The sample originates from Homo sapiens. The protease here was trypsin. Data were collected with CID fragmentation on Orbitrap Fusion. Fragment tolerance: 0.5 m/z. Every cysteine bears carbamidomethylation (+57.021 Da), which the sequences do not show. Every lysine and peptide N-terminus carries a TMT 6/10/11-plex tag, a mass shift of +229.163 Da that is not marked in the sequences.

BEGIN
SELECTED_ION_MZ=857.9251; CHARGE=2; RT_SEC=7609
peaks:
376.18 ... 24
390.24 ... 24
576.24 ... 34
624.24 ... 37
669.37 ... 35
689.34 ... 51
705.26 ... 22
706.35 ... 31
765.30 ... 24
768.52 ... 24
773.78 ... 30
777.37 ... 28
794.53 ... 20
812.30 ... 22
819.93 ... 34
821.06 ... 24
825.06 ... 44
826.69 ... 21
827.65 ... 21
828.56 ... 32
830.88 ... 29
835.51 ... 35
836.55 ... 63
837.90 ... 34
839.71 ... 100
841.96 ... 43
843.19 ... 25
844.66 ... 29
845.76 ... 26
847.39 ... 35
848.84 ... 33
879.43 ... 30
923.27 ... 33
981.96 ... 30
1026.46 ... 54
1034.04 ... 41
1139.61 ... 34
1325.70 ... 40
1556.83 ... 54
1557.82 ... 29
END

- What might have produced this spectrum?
  CWIFSCLNVMR (secure)

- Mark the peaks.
  836.55 [b4]; 1026.46 [y8]; 689.34 [b3]; 1325.70 [y10]; 576.24 [b2]; 1139.61 [y9]; 848.84 [precursor-18^2]; 879.43 [y7]; 390.24 [b1]